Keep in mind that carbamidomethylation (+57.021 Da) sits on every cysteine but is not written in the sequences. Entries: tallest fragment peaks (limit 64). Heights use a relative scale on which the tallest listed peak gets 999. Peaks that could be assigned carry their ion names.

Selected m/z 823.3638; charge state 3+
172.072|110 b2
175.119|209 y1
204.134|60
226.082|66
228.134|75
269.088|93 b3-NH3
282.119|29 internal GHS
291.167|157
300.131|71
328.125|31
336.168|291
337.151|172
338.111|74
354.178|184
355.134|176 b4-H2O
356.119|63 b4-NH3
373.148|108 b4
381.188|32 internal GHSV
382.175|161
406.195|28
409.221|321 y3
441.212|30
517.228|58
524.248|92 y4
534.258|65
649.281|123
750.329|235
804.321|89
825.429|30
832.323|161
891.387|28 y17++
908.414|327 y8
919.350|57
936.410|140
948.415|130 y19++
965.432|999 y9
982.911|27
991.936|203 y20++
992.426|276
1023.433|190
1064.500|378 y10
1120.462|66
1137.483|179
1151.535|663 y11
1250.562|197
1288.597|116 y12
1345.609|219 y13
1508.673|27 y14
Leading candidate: NGNSISGGSGEYGHSVGPSAEDFSR (99%)
Elemental formula: C101H150N32O41; Theoretical neutral mass: 2467.0636 Da; Mass error: +2.4 ppm; Bond coverage: 15 of 24; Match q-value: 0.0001; Order not fixed by the main ion series: N1-G2, N3-S4, S9-E11, P18-E21, F23-S24

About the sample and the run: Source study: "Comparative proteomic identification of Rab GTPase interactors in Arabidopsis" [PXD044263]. Sample species: Arabidopsis thaliana. Experimental condition: strain: Col-0; material: roots; treatment: naphthyl acetic acid; dose: 5 µM; time: 3 days after treatment (17 days growth); medium: 0.3x Murashige and Skoog, 1% sucrose, liquid; extract: anti-GFP co-immunoprecipitation of crosslinked microsomes. Proteins were cut into peptides with trypsin. The measurements were made on Q Exactive.